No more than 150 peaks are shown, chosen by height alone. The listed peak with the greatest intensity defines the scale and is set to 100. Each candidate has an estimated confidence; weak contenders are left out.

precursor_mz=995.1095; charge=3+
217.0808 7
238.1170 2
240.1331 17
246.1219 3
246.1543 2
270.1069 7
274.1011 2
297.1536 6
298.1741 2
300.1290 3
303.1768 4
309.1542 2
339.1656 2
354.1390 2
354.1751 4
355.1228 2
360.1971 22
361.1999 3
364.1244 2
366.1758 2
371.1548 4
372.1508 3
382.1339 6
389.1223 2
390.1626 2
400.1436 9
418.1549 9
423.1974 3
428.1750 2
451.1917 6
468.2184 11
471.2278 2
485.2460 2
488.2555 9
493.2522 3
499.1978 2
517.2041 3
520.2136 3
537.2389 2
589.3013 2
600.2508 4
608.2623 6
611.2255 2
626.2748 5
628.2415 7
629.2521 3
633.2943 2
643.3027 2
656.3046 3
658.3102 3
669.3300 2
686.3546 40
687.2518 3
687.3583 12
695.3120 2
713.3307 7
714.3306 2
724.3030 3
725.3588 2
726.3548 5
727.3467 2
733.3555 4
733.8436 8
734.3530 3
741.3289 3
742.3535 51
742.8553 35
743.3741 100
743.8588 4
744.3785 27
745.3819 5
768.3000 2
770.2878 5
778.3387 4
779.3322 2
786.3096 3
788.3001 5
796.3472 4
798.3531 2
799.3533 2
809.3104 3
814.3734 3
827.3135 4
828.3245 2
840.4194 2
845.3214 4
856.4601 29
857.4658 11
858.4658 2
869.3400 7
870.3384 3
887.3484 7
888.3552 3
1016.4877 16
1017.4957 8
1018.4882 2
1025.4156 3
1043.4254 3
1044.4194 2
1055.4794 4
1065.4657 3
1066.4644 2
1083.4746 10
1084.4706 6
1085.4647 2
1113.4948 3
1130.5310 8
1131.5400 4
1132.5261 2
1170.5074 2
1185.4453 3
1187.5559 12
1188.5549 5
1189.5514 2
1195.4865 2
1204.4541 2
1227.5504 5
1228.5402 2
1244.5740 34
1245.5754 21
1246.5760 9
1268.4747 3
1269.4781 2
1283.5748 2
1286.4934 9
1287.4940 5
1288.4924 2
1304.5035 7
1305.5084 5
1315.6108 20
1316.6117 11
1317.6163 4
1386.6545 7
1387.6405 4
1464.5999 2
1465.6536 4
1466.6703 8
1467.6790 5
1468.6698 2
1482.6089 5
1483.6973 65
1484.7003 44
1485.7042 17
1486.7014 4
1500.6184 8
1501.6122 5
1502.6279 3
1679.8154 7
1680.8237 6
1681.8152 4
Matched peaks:
- 246.1543: y2 +AR
- 303.1768: y3 +G
- 360.1971: y4 +G
- 488.2555: y5 +Q
- 589.3013: y6 +T
- 686.3546: y7 +P
- 743.3741: y8 +G
- 856.4601: y9 +L
- 1016.4877: y10 +C(+57.02)
- 1130.5310: y11 +N
- 1187.5559: y12 +G
- 1244.5740: y13 +G
- 1315.6108: y14 +A
- 658.3102: y14^2+
- 1386.6545: y15 +A
- 1483.6973: y16 +P
- 742.3535: y16^2+
- 1679.8154: y18 +PV
- 840.4194: y18^2+
- 1283.5748: y27^2+
- 217.0808: b2 +SE
- 274.1011: b3 +G
- 418.1549: b5 +GS
- 687.2518: b8 +PGD
- 788.3001: b9 +T
- 845.3214: b10 +G
- 1043.4254: b12 +PT
- 1304.5035: b14 +C(+57.02)T
- 1500.6184: b16 +PV
- 471.2278: y5-NH3
- 669.3300: y7-NH3
- 725.3588: y8-H2O
- 726.3548: y8-NH3
- 1113.4948: y11-NH3
- 1227.5504: y13-NH3
- 1466.6703: y16-NH3
- 733.3555: y16-H2O^2+
- 733.8436: y16-NH3^2+
- 400.1436: b5-H2O
- 770.2878: b9-H2O
- 827.3135: b10-H2O
- 1025.4156: b12-H2O
- 1185.4453: b13-H2O
- 1286.4934: b14-H2O
- 1482.6089: b16-H2O
- 390.1626: a5
- 240.1331: internal PAA
- 270.1069: internal PGD
- 297.1536: internal PAAG
- 298.1741: internal TPV
- 300.1290: internal AGGN
- 354.1751: internal PAAGG
- 371.1548: internal PGDT
- 389.1223: internal GGNC(+57.02)
- 428.1750: internal PGDTG
- 468.2184: internal PAAGGN
- 656.3046: internal PTC(+57.02)TPV
- 361.1999: y4 M+1
- 687.3583: y7 M+1
- 742.8553: y16^2+ M+1
- 744.3785: y8 M+1
- 745.3819: y8 M+2
- 857.4658: y9 M+1
- 858.4658: y9 M+2
- 1017.4957: y10 M+1
- 1044.4194: b12 M+1
- 1131.5400: y11 M+1
- 1188.5549: y12 M+1
- 1189.5514: y12 M+2
- 1245.5754: y13 M+1
- 1246.5760: y13 M+2
- 1287.4940: b14-H2O M+1
- 1288.4924: b14-H2O M+2
- 1305.5084: b14 M+1
- 1316.6117: y14 M+1
- 1317.6163: y14 M+2
- 1467.6790: y16-NH3 M+1
- 1468.6698: y16-NH3 M+2
- 1484.7003: y16 M+1
- 1485.7042: y16 M+2
- 1486.7014: y16 M+3
- 1501.6122: b16 M+1
- 1502.6279: b16 M+2
- 1680.8237: y18 M+1
- 1681.8152: y18 M+2
Assignment: SEGGSPGDTGPTC(+57.02)TPVPAAGGNC(+57.02)LGPTQGGAR, probability 0.99
Calculated mass: 2982.3196 Da | Error: -4.3 ppm | Matched intensity: 81% | Backbone bonds with an ion: 23 of 31 | From protein: Uncharacterized protein (NITMOv2_1266, A0A0K2G9Z6) | Protein positions: 206-237 | Species: Nitrospira moscoviensis | Measured neutral mass: 2982.307 Da

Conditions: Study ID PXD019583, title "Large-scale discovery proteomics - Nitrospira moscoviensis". Taxon: Nitrospira moscoviensis. The sample: run type: fraction series; strain: M-1; genome: NZ_CP011801.1; material: cells; medium: NOB mineral salts medium with nitrite; setting: membrane bioreactor, steady state; extract: soluble protein fraction, high pH reversed-phase fractionated; fraction: high pH fraction 8. The digest was prepared with trypsin. Analysis was carried out on Q Exactive.